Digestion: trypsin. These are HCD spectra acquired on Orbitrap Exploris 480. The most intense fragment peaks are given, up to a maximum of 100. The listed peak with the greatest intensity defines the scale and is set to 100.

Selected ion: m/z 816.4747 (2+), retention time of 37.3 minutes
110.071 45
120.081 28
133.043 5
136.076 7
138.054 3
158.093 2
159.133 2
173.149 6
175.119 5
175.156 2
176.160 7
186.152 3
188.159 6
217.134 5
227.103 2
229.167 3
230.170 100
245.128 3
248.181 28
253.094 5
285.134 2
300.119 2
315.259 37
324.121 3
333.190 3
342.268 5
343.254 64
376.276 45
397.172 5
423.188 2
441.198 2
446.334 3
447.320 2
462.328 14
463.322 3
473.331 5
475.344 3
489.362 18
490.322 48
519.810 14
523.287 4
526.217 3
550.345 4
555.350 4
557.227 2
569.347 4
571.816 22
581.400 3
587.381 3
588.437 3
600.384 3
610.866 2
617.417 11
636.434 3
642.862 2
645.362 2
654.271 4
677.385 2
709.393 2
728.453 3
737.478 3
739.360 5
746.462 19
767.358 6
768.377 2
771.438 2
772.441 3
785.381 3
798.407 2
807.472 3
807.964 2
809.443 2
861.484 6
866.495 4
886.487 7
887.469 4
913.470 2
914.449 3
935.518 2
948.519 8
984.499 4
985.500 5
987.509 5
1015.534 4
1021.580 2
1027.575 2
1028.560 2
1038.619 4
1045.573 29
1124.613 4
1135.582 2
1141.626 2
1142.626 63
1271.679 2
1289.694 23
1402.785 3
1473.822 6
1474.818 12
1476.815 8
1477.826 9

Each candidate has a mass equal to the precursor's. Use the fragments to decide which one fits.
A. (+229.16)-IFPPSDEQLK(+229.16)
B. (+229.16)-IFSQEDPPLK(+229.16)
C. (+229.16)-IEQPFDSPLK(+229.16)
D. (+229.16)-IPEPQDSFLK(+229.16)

It's A: (+229.16)-IFPPSDEQLK(+229.16).

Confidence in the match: confident
Annotation:
376.276: y1
489.362: y2
617.417: y3
746.462: y4
861.484: y5
948.519: y6
1045.573: y7
523.287: y7^2
1142.626: y8
571.816: y8^2
1289.694: y9
343.254: b1
490.322: b2
587.381: b3
886.487: b6
1015.534: b7
728.453: y4-H2O
1124.613: y8-H2O
1271.679: y9-H2O
315.259: a1
462.328: a2
807.472: prec-H2O^2
807.964: prec-NH3^2
217.134: int. FP-CO
245.128: int. FP
300.119: int. PSD
397.172: int. PPSD
526.217: int. PPSDE
654.271: int. PPSDEQ
120.081: imm(F)
230.170: tag ion